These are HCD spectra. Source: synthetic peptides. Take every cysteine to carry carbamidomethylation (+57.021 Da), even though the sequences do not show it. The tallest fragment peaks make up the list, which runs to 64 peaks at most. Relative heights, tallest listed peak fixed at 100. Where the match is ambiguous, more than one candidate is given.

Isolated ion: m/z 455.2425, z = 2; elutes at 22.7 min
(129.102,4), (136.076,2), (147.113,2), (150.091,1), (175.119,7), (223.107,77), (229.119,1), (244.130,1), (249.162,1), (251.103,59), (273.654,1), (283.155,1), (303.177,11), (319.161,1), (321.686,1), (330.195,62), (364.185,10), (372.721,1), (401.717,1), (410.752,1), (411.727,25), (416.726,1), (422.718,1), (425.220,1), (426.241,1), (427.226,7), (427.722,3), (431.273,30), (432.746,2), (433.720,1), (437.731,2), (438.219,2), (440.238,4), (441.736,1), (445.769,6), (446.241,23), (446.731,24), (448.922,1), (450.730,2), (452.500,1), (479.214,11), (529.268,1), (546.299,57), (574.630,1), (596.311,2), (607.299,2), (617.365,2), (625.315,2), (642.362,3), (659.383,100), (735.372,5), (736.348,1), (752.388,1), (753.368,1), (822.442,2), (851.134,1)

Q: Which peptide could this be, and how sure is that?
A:
#1 SYLDKQR (confidence 99%)

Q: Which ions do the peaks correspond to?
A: 659.383 y5, 223.107 a2, 330.195 y5^2, 251.103 b2, 546.299 y4, 431.273 y3, 411.727 y6^2, 446.731 precursor-17^2, 446.241 precursor-18^2, 479.214 b4, 303.177 y2, 364.185 b3, 175.119 y1, 735.372 b6, 642.362 y5-17, 136.076 immonium Y, 822.442 y6, 529.268 y4-17, 273.654 y4^2, 244.130 int. DK, 229.119 int. LD

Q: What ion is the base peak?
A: m/z 659.383 is y5: the last 5 residues (LDKQR), charge 1+.